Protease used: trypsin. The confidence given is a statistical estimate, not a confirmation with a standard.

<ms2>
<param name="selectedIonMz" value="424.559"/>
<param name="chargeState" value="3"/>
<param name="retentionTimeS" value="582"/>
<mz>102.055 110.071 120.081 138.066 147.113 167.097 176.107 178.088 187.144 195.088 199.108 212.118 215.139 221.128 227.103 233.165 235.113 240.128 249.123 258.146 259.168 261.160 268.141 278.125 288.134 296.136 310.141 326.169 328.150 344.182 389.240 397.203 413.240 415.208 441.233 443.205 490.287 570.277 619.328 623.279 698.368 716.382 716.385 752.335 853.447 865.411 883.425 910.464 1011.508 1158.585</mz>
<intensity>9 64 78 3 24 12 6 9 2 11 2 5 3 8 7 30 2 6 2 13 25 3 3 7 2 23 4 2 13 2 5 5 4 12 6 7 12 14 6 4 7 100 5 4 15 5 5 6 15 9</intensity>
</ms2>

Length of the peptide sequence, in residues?
11 amino acid residues.

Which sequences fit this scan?
LFTGHPETLEK
Certainty: 99%

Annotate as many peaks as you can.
{"102.055": "Imm-E", "110.071": "Imm-H", "120.081": "Imm-F", "147.113": "y1", "187.144": "int TL-CO", "195.088": "int GH", "199.108": "int PE-CO", "215.139": "int TL", "221.128": "int FT-CO", "227.103": "int PE", "233.165": "a2", "249.123": "int FT", "258.146": "y2-H2O", "261.160": "b2", "278.125": "int TGH-H2O", "296.136": "int TGH", "310.141": "int PET-H2O", "326.169": "int ETL-H2O", "328.150": "int PET", "344.182": "int ETL", "389.240": "y3", "441.233": "int PETL", "443.205": "int FTGH", "490.287": "y4", "570.277": "int PETLE", "619.328": "y5", "698.368": "y6-H2O", "716.382": "y6", "853.447": "y7", "883.425": "b8", "910.464": "y8", "1011.508": "y9", "1158.585": "y10"}

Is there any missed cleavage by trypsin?
Zero missed sites.

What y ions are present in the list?
y1, y3, y4, y5, y6, y7, y8, y9 and y10.